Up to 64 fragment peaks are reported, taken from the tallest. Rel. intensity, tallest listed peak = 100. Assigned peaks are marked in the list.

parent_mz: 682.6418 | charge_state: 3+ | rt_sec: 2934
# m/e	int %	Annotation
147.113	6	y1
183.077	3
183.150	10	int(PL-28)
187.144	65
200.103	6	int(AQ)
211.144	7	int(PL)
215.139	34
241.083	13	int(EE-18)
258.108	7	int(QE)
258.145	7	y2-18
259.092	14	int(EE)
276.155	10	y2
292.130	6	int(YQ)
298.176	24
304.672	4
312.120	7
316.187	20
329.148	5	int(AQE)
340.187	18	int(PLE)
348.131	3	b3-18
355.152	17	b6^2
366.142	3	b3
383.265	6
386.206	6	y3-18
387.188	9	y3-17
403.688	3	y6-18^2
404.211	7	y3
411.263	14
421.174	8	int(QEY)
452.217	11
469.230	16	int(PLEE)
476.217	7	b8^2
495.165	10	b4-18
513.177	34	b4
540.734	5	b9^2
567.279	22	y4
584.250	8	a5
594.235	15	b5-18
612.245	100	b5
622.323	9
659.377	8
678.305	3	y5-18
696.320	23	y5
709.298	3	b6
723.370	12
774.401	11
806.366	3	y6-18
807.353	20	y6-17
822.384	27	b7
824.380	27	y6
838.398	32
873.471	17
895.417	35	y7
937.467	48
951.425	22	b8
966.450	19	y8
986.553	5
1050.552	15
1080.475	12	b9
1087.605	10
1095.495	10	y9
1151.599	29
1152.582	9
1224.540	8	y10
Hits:
  [Acetyl]-DHAM[Oxidation]VPLEEAAQEYQEK	medium

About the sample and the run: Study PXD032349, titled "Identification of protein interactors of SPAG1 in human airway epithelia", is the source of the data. Sample species: Homo sapiens. Digestion of the proteins employed trypsin. Spectra were recorded on Q Exactive HF using HCD fragmentation.